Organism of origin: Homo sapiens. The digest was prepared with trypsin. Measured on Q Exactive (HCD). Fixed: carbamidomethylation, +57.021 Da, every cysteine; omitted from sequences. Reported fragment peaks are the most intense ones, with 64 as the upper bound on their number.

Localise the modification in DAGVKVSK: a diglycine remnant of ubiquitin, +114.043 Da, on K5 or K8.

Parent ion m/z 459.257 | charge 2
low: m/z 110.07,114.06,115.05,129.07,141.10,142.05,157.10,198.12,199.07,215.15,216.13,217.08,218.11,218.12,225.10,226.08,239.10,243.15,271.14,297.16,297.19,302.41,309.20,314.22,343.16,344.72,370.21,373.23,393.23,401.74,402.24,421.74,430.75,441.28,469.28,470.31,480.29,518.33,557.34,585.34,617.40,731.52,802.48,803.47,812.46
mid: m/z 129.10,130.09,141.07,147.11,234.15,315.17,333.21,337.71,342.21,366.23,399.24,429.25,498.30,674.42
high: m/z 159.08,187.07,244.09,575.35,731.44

With the modification at K5, the peptide reads DAGVK[+114.0429]VSK. The observation of y1+ at 147.11, y2+ at 234.15 and y3+ at 333.21 is consistent with K5 and inconsistent with K8.

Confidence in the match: confident, 99%
Peak labels:
| m/z | ion |
|---|---|
| 159.08 | a2+ |
| 187.07 | b2+ |
| 575.35 | y4+ |
| 731.44 | y6+ |
| 244.09 | b3+ |
| 129.10 | y1-H2O+ |
| 234.15 | y2+ |
| 333.21 | y3+ |
| 342.21 | internal VK[+114.0429] |
| 147.11 | y1+ |
| 674.42 | y5+ |
| 399.24 | internal GVK[+114.0429] |
| 337.71 | y5++ |
| 498.30 | internal GVK[+114.0429]V |
| 315.17 | a4+ |
| 366.23 | y6++ |
| 130.09 | y1-NH3+ |
| 429.25 | internal K[+114.0429]VS |
| 216.13 | y2-H2O+ |
| 314.22 | internal VK[+114.0429]-CO |
| 343.16 | b4+ |
| 157.10 | internal GV |
| 441.28 | internal VK[+114.0429]V |
| 401.74 | y7++ |
| 557.34 | y4-H2O+ |
| 226.08 | b3-H2O+ |
| 393.23 | y7-NH3++ |
| 802.48 | y7+ |
| 129.07 | internal AG |